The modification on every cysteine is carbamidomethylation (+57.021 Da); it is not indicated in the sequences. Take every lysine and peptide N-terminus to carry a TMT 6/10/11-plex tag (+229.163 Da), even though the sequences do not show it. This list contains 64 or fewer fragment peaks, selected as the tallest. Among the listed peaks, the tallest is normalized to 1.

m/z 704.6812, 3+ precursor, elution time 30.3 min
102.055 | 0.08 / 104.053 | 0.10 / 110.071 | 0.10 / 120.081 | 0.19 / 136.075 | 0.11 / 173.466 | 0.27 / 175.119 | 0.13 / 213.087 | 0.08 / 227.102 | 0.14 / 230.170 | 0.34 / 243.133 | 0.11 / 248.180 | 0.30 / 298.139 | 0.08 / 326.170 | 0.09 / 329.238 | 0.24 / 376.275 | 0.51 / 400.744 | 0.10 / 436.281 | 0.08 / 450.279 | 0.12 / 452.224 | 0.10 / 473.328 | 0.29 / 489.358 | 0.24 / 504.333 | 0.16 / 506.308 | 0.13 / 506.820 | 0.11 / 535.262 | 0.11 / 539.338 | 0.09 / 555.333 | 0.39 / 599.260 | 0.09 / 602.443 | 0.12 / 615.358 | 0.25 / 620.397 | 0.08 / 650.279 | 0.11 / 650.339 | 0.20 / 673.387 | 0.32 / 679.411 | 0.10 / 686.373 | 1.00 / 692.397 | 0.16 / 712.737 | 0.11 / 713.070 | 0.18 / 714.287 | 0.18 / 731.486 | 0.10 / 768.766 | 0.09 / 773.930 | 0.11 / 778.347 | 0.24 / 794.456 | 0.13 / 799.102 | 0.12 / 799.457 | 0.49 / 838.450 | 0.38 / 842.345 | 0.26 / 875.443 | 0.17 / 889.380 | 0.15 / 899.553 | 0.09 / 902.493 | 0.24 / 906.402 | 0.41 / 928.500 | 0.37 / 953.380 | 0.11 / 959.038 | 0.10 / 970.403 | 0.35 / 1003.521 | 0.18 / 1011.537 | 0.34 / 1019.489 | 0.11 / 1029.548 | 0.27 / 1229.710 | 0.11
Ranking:
#1 VPEMLETIQQDM[Oxidation]YNR: confident
PTMs: oxidation on M12; Chemical formula: C87[13C]4H147N22[15N]O30S2; Error: -0.6 ppm; Explained intensity: 46%; Bond coverage: 12 of 14; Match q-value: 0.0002; Precursor neutral mass: 2111.022 Da
Assignments: {"175.119": "y1", "452.224": "y3", "599.260": "y4", "714.287": "y5", "842.345": "y6", "970.403": "y7", "329.238": "b1", "555.333": "b3", "686.373": "b4", "799.457": "b5", "928.500": "b6", "1029.548": "b7", "535.262": "y4-CH4SO", "778.347": "y6-CH4SO", "906.402": "y7-CH4SO", "953.380": "y7-NH3", "1019.489": "y8-CH4SO", "1011.537": "b7-H2O", "102.055": "imm. E", "104.053": "imm. M", "136.075": "imm. Y", "230.170": "tag ion"}

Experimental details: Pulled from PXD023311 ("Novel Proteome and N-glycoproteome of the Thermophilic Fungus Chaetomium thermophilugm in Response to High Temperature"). The sample was obtained from Thermochaetoides thermophila. Digested with trypsin. Instrument and fragmentation method: Q Exactive Plus, HCD.